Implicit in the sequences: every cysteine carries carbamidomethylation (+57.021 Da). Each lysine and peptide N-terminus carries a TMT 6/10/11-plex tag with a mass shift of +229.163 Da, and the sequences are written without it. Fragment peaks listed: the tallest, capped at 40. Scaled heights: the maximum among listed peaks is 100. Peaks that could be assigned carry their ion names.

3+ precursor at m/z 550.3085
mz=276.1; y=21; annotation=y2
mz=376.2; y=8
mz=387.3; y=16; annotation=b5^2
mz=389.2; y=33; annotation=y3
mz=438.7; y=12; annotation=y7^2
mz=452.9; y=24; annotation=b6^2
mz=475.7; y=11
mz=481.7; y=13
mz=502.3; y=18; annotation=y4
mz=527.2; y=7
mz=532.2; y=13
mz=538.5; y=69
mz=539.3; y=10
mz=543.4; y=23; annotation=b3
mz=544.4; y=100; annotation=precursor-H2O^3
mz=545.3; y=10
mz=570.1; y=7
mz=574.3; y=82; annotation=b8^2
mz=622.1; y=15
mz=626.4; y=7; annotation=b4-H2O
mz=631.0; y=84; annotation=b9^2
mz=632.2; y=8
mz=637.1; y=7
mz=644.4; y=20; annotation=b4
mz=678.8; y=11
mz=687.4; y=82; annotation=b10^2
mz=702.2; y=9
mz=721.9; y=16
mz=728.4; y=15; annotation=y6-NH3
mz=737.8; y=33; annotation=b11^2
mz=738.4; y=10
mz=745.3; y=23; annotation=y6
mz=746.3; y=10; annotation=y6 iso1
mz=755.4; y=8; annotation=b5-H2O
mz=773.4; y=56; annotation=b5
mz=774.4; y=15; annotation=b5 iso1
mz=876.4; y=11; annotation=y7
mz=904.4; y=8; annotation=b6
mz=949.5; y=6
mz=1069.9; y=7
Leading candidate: TLVTEMNELLTR, probability 0.99
Chemical formula: C68[13C]4H126N17[15N]O23S | Cleavages seen: 8 of 11 | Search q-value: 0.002 | From protein: Laminin subunit alpha-2 (LAMA2, P24043) | Precursor neutral mass: 1647.904 Da | Termini: one end was not made by the enzyme | Order not shown by the fragments: T1-V3, N7-E8

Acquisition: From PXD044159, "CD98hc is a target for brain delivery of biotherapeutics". Taxon: Homo sapiens. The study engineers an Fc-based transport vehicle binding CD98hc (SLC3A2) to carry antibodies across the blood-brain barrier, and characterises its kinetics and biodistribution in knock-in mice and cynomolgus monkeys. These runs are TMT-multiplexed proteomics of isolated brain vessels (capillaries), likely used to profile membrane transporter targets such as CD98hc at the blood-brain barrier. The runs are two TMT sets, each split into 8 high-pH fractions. Digestion of the proteins employed trypsin. Spectra from Orbitrap Fusion, fragmentation method CID. Fragment tolerance: 0.5 m/z.